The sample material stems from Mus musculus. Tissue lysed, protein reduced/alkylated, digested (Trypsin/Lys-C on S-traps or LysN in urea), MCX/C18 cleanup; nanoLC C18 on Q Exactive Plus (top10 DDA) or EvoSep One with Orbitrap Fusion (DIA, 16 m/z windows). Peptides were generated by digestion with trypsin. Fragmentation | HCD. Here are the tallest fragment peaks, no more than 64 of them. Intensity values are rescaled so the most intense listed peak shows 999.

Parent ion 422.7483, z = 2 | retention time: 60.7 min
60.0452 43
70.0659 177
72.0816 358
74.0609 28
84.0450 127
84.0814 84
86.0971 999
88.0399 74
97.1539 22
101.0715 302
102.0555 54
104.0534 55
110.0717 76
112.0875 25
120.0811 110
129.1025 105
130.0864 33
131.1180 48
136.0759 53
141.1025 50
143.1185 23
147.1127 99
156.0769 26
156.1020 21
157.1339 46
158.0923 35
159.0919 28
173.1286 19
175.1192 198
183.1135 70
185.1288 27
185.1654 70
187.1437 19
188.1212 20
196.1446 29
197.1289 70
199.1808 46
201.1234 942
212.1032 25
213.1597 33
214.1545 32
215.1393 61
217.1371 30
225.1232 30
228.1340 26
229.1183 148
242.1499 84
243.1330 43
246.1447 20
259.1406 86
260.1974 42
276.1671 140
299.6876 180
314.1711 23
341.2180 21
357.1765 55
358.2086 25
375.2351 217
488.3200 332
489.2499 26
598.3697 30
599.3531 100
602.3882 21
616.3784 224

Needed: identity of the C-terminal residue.
R = arginine.

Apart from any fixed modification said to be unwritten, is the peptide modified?
The answer is no.

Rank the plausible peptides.
DLQLVTR (prob. 95%)

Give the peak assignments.
imm L/I at 86.0971, a2 at 201.1234, imm V at 72.0816, y4 at 488.3200, imm Q at 101.0715, y5 at 616.3784, y3 at 375.2351, y1 at 175.1192, y5-H2O(2+) at 299.6876, b2 at 229.1183, y2 at 276.1671, imm Q-NH3 at 84.0450, y5-NH3 at 599.3531, y2-NH3 at 259.1406, int(LQ) at 242.1499, a1 at 88.0399, int(LV-CO) at 185.1654, b3 at 357.1765, y1-NH3 at 158.0923, int(LV) at 213.1597, int(LQ-CO) at 214.1545, y5-H2O at 598.3697, imm T at 74.0609, y3-NH3 at 358.2086, imm R-NH3 at 112.0875, int(QLV) at 341.2180

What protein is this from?
tRNA pseudouridine synthase Pus10 (Pus10, Q9D3U0), residues 389 to 395.